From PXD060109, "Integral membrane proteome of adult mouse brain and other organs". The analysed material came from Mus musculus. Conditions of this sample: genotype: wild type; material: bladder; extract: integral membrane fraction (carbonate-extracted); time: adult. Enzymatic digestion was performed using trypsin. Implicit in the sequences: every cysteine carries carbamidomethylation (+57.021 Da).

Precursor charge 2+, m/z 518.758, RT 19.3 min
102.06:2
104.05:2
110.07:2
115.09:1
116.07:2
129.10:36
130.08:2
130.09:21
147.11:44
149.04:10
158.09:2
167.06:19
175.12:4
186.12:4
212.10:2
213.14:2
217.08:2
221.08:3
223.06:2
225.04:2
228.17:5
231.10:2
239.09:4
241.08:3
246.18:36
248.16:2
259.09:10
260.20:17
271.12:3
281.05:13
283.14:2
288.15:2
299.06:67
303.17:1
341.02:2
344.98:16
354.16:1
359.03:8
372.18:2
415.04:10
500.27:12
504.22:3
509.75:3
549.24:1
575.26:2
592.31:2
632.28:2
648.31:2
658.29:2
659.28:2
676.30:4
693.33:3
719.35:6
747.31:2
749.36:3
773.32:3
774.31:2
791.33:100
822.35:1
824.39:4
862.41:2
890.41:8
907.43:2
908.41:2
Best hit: MRSEATDVK (99%)
PTMs: none | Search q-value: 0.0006 | Neutral mass: 1035.501 Da | Residues the ladder does not order: M1-R2, S3-E4
Labelled peaks: [(147.11, "y1"), (246.18, "y2"), (749.36, "y7"), (288.15, "b2"), (504.22, "b4"), (575.26, "b5"), (676.30, "b6"), (791.33, "b7"), (890.41, "b8"), (129.10, "y1-H2O"), (130.09, "y1-NH3"), (228.17, "y2-H2O"), (271.12, "b2-NH3"), (658.29, "b6-H2O"), (659.28, "b6-NH3"), (773.32, "b7-H2O"), (774.31, "b7-NH3"), (648.31, "a6"), (862.41, "a8"), (509.75, "precursor-H2O++"), (217.08, "internal SE"), (102.06, "E immonium"), (104.05, "M immonium")]